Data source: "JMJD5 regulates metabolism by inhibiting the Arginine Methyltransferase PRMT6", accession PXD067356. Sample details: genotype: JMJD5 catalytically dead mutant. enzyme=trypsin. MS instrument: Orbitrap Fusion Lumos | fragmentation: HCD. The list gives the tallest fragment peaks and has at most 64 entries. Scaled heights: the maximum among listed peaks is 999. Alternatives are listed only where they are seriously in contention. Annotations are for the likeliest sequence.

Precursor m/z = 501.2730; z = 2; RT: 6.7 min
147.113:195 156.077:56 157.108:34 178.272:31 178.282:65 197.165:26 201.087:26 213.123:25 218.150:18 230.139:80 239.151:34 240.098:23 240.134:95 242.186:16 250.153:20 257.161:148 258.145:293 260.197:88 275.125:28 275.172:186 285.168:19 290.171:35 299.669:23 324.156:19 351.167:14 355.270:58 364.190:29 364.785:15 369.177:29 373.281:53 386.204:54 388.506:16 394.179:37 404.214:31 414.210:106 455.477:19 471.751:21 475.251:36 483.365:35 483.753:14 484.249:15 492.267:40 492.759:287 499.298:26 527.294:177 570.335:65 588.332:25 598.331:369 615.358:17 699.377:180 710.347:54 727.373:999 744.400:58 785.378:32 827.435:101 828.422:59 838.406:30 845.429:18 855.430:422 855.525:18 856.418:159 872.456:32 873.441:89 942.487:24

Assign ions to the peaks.
147.113 (y1) | 275.172 (y2) | 404.214 (y3) | 475.251 (y4) | 588.332 (y5) | 845.429 (y7) | 285.168 (b2) | 414.210 (b3) | 527.294 (b4) | 598.331 (b5) | 299.669 (b5^2+) | 727.373 (b6) | 364.190 (b6^2+) | 855.430 (b7) | 257.161 (y2-H2O) | 258.145 (y2-NH3) | 386.204 (y3-H2O) | 710.347 (b6-NH3) | 838.406 (b7-NH3) | 499.298 (a4) | 570.335 (a5) | 699.377 (a6) | 827.435 (a7) | 492.267 (precursor-H2O^2+) | 492.759 (precursor-NH3^2+) | 201.087 (AE internal)

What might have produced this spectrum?
RQEIAEQK (prob. 0.99)

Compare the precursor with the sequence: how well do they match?
The theoretical value, m/z 501.2724, yields a relative error of +1.3 ppm.

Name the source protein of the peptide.
Kinesin-like protein KIF3B (KIF3B, O15066, Homo sapiens), residues 496 to 503; number of other genes with the same peptide: 3.